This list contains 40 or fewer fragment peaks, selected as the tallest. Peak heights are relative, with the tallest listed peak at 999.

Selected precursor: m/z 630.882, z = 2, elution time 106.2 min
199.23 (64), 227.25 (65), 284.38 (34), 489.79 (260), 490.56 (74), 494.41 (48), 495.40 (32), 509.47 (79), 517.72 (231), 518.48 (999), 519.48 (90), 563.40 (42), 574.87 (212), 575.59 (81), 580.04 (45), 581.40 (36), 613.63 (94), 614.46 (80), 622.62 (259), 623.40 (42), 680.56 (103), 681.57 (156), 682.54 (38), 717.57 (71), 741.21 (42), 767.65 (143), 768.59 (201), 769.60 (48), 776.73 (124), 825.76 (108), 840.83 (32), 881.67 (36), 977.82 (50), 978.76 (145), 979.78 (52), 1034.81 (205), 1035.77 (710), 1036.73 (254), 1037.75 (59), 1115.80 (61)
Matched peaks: 680.56 is y5, 767.65 is y6, 977.82 is y8, 489.79 is y8^2+, 1034.81 is y9, 227.25 is b2, 284.38 is b3, 494.41 is b5, 581.40 is b6, 563.40 is b6-18, 199.23 is a2
Ranked matches:
- ILGPLSYSK(+42.01)IK	more likely than not, 80%
Measured neutral mass: 1259.749 Da

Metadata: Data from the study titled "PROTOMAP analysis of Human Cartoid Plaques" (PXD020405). The sample material stems from Homo sapiens. Conditions of this sample: material: carotid atherosclerotic plaque tissue; clinical group: carotid atherosclerosis; method: SDS-PAGE in-gel tryptic digest, label-free LC-MS/MS; fraction: gel band 160701145910. Protein digestion was performed with trypsin. Fragmentation | CID. The fragment scans are low resolution (about ±0.5 m/z).